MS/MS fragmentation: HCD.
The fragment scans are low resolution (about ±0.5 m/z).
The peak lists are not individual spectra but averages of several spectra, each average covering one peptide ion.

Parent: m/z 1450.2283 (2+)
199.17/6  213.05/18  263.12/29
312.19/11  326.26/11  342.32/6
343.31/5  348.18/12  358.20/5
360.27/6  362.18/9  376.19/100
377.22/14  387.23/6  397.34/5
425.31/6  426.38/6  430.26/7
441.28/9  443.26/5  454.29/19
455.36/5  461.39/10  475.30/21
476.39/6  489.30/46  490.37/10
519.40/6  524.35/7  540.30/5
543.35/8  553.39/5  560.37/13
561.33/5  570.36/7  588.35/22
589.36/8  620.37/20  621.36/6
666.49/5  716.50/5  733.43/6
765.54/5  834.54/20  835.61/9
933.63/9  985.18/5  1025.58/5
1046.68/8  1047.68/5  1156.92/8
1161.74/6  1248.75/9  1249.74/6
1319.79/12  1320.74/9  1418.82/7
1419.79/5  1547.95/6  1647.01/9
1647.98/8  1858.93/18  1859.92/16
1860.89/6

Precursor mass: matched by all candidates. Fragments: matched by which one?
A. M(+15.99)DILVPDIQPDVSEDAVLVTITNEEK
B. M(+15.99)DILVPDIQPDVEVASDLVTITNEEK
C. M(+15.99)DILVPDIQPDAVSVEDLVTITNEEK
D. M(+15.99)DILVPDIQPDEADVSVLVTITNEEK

M(+15.99)DILVPDIQPDVEVASDLVTITNEEK, listed as B. The number of matched b and y ions is 14 for A, 18 for B, 14 for C and 13 for D.

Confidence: 99%
Identified fragments:
- 376.19: b3
- 489.30: b4
- 263.12: b2
- 588.35: b5
- 620.37: y5
- 834.54: y7
- 1858.93: y17
- 1859.92: y17 iso1
- 377.22: b3 iso1
- 560.37: a5
- 1319.79: y12
- 348.18: a3
- 490.37: b4 iso1
- 461.39: a4
- 1248.75: y11
- 933.63: y8
- 1320.74: y12 iso1
- 1647.01: y15
- 835.61: y7 iso1
- 589.36: b5 iso1
- 1156.92: y21 2+
- 1046.68: y9
- 1647.98: y15 iso1
- 1418.82: y13
- 570.36: b5-H2O
- 733.43: y6
- 519.40: y4
- 621.36: y5 iso1
- 1161.74: y10
- 387.23: y3-H2O
- 1547.95: y14
- 1249.74: y11 iso1
- 358.20: b3-H2O
- 985.18: y18-H2O 2+
- 1047.68: y9 iso1
- 765.54: y14-H2O 2+
- 1419.79: y13 iso1
- 716.50: y6-NH3